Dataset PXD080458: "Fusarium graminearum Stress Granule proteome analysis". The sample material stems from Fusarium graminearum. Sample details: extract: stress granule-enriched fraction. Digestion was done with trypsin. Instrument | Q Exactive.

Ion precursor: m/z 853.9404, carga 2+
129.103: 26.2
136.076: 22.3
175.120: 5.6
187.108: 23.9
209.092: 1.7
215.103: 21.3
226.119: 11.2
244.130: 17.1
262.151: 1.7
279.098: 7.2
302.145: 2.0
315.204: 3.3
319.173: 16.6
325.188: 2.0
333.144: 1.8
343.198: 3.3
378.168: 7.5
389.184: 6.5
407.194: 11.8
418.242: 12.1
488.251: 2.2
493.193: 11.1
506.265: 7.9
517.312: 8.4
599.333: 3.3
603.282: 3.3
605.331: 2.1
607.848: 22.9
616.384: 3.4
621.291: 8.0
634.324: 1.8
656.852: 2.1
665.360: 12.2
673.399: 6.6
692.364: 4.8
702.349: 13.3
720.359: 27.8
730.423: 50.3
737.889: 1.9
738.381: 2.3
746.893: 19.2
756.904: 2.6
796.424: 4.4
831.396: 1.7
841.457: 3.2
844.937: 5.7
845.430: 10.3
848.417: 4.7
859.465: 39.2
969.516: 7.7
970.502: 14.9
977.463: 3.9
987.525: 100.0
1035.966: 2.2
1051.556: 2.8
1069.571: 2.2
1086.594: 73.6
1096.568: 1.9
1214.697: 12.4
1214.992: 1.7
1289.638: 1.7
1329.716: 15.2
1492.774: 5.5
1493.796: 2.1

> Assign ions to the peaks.
mz,ion
175.12,y1 +R
262.15,y2 +S
319.17,y3 +G
418.24,y4 +V
517.31,y5 +V
616.38,y6 +V
673.40,y7 +G
730.42,y8 +G
859.47,y9 +E
987.53,y10 +Q
1086.59,y11 +V
1214.70,y12 +K
607.85,y12++
1329.72,y13 +D
665.36,y13++
1492.77,y14 +Y
746.89,y14++
796.42,y15++ +V
215.10,b2 +DV
378.17,b3 +Y
493.19,b4 +D
621.29,b5 +K
720.36,b6 +V
848.42,b7 +Q
977.46,b8 +E
1289.64,b12
302.15,y3-NH3
841.46,y9-H2O
969.52,y10-H2O
970.50,y10-NH3
1069.57,y11-NH3
599.33,y12-NH3++
656.85,y13-NH3++
737.89,y14-H2O++
738.38,y14-NH3++
603.28,b5-H2O
702.35,b6-H2O
831.40,b7-NH3
187.11,a2
692.36,a6
844.94,precursor-H2O++
845.43,precursor-NH3++
244.13,internal DK
279.10,internal YD
343.20,internal DKV
407.19,internal YDK
506.27,internal VYDK
136.08,imm(Y)

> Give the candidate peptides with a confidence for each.
DVYDKVQEGGVVVGSR - 99%

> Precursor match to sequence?
Compared with the calculated m/z (853.9390), the error amounts to +1.6 ppm.